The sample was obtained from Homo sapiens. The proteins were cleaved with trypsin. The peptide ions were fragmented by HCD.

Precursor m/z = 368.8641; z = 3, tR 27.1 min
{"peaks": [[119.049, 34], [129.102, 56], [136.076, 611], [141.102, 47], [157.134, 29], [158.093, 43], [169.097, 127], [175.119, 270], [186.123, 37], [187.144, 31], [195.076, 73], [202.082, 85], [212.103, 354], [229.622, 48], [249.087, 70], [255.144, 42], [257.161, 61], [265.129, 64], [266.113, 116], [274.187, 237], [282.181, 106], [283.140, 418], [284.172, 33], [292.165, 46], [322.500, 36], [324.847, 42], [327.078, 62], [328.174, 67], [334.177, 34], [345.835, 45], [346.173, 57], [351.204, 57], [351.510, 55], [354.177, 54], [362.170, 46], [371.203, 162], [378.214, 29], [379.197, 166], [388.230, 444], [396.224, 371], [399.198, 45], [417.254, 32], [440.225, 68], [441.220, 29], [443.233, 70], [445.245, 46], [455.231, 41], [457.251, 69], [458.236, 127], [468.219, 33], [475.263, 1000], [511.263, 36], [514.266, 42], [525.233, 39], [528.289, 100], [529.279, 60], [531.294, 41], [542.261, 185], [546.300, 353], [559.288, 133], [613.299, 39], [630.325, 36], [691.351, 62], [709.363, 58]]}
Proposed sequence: NPALYASNVR (0.99)
Modified residues: none | Precursor mass error: -1.7 ppm | Matched intensity: 82% | Protein's organism: Homo sapiens
Matched peaks: imm(Y) 136.076; int PA-CO 141.102; y1-NH3 158.093; int PA 169.097; y1 175.119; b2-NH3 195.076; int SN 202.082; b2 212.103; y4-NH3²⁺ 229.622; a3 255.144; y2-NH3 257.161; b3-H2O 265.129; b3-NH3 266.113; y2 274.187; int PAL 282.181; b3 283.140; y3-NH3 371.203; b4-H2O 378.214; b4-NH3 379.197; y3 388.230; b4 396.224; int PALY 445.245; y4-H2O 457.251; y4-NH3 458.236; y4 475.263; y5-H2O 528.289; a5 531.294; b5-NH3 542.261; y5 546.300; b5 559.288; b6-NH3 613.299; b6 630.325; y6-H2O 691.351; y6 709.363